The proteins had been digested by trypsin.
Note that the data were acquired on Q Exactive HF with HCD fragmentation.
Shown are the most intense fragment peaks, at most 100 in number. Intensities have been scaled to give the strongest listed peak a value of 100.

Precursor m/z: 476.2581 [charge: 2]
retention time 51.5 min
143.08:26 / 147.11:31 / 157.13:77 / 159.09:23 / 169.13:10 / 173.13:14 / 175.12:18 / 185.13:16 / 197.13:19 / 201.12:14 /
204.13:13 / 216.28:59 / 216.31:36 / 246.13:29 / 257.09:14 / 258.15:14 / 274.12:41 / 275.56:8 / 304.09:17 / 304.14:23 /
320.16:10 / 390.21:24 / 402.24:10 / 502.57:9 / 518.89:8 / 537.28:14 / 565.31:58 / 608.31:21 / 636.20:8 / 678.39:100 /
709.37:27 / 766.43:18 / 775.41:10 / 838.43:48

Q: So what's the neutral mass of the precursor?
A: From (m/z − 1.00728) × 2 we get 950.502 Da.

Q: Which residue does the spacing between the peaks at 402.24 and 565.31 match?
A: The difference is 163.07, which corresponds to tyrosine (Y), residue mass 163.06.

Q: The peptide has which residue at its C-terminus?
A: R (arginine).

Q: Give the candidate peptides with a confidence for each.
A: LC(cam)LYNLR
Conf.: almost certain

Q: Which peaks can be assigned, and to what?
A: 175.12 is y1 | 246.13 is a2 | 274.12 is b2 | 402.24 is y3 | 565.31 is y4 | 678.39 is y5 | 838.43 is y6